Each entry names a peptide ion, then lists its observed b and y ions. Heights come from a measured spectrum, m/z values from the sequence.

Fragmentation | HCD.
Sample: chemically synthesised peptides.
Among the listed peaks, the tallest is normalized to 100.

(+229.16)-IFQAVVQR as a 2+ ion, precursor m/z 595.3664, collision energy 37
175.119 89 y1
303.178 9 y2
343.254 52 b1
402.246 11 y3
490.323 24 b2
501.314 6 y4
572.352 17 y5
618.381 42 b3
689.418 100 b4
700.410 19 y6
788.487 77 b5
847.478 90 y7
887.555 36 b6

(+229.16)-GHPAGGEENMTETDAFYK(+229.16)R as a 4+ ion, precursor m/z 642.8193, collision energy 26
175.119 16 y1
212.629 6 b2²⁺
261.155 10 b3²⁺
287.192 12 b1
296.674 12 b4²⁺
325.185 12 b5²⁺
353.695 13 b6²⁺
418.217 19 b7²⁺
421.758 2 y4²⁺
424.251 100 b2
457.276 34 y5²⁺
482.738 11 b8²⁺
514.790 3 y6²⁺
521.303 2 b3
532.377 2 y2
539.759 14 b9²⁺
565.314 15 y7²⁺
592.340 8 b4
629.835 12 y8²⁺
649.362 4 b5
680.359 35 y9²⁺
706.383 6 b6
715.676 3 y17³⁺
745.879 17 y10²⁺
802.901 21 y11²⁺
835.426 6 b7
842.509 2 y4
867.422 16 y12²⁺
913.546 6 y5
931.943 5 y13²⁺
960.454 7 y14²⁺
964.469 3 b8
988.965 28 y15²⁺
1024.483 8 y16²⁺
1028.573 2 y6
1078.511 3 b9
1129.620 6 y7
1258.663 4 y8
1359.711 3 y9

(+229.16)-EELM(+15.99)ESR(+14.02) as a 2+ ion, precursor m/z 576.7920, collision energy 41
189.135 46 y1
276.167 100 y2
359.213 25 b1
405.209 10 y3
488.255 53 b2
601.339 58 b3
748.375 5 b4
877.417 4 b5

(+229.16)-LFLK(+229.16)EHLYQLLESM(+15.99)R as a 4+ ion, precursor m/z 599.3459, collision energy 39
175.119 6 y1
343.254 6 b1
409.186 4 y3
409.594 29 b6³⁺
447.288 7 b7³⁺
480.836 24 b4²⁺
490.323 8 b2
501.643 3 b8³⁺
538.229 7 y4
544.329 6 b9³⁺
545.357 100 b5²⁺
603.407 3 b3
613.887 60 b6²⁺
651.313 7 y5
670.429 14 b7²⁺
751.960 6 b8²⁺
764.397 5 y6
815.990 4 b9²⁺
892.456 2 y7
1055.519 1 y8
1089.707 1 b5

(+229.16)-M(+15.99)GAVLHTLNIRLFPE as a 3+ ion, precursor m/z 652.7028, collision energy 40
148.060 4 y1
245.113 100 y2
377.206 5 b1
392.182 7 y3
427.741 12 b6²⁺
434.227 16 b2
478.265 9 b7²⁺
505.266 52 y4
534.807 2 b8²⁺
591.829 5 b9²⁺
604.333 88 b4
620.346 5 y10²⁺
648.371 2 b10²⁺
661.367 10 y5
717.417 65 b5
726.421 3 y12²⁺
774.451 11 y6
854.476 1 b6
888.494 32 y7
1001.578 41 y8
1102.625 56 y9
1239.684 11 y10
1352.769 2 y11